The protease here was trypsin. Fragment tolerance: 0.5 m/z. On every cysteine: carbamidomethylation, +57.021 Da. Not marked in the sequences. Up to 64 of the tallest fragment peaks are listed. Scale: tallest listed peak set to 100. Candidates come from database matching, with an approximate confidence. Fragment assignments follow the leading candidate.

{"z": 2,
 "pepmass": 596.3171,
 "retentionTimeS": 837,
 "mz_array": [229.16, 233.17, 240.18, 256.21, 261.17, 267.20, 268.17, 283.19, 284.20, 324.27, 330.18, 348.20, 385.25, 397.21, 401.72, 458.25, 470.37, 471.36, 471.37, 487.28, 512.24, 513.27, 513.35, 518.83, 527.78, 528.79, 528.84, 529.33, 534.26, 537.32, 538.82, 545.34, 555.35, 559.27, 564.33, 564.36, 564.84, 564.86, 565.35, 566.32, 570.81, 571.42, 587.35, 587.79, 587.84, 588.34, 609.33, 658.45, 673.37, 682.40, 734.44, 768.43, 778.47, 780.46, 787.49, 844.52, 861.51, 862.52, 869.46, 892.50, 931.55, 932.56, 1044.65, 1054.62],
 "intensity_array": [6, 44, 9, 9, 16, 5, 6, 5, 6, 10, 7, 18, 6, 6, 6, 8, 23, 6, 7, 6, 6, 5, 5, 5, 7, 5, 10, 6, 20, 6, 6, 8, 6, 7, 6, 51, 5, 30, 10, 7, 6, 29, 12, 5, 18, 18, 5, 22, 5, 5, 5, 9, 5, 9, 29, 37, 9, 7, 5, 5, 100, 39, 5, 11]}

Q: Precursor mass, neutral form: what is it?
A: The value is 1190.620 Da, the product of (m/z − 1.00728) and 2.

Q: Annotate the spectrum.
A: 470.37 y4 | 571.42 y5 +T | 658.45 y6 +S | 787.49 y7 +E | 844.52 y8 +G | 931.55 y9 +S | 1044.65 y10 +L | 261.17 b2 +M[+15.9949]L | 348.20 b3 +S | 534.26 b5 +GE | 330.18 b3-H2O | 233.17 a2 | 587.35 prec-H2O++ | 471.36 y4 M+1

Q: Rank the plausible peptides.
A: M[+15.9949]LSGESTPLLK, secure, 99%

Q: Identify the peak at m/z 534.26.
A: mz=534.26; ion=b5; description=the first 5 residues (MLSGE), charge 1+

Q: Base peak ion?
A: Assignment for m/z 931.55: y9, i.e. the last 9 residues (SGESTPLLK), charge 1+.